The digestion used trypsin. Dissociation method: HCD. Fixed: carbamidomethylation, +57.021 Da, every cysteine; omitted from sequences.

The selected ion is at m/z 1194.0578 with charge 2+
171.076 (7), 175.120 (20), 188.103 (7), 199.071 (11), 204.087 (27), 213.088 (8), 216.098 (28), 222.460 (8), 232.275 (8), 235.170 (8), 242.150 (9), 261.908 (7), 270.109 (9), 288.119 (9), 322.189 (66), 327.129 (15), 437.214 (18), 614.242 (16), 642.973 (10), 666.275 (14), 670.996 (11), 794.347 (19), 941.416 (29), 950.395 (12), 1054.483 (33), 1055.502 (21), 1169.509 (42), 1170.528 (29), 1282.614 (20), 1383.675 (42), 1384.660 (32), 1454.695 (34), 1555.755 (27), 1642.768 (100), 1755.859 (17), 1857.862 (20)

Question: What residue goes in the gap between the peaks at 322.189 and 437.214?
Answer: Here the gap is 115.025, a match for aspartate (D) with its residue mass of 115.027.

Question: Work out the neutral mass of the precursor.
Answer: Computed: 2386.101 Da. Method: (m/z − 1.00728) × 2.

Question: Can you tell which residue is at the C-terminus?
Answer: R = arginine.

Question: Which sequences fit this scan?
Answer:
#1 NTEGETISTATLDIFQNDDFR (very high, 99%)

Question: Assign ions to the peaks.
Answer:
175.120	y1
188.103	a2
199.071	b2-17
216.098	b2
270.109	int. TEG-18
288.119	int. TEG
322.189	y2
327.129	b3-18
437.214	y3
614.242	b6-18
666.275	y5
794.347	y6
941.416	y7
1054.483	y8
1169.509	y9
1282.614	y10
1383.675	y11
1454.695	y12
1555.755	y13
1642.768	y14
1755.859	y15

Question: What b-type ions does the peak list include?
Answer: b2.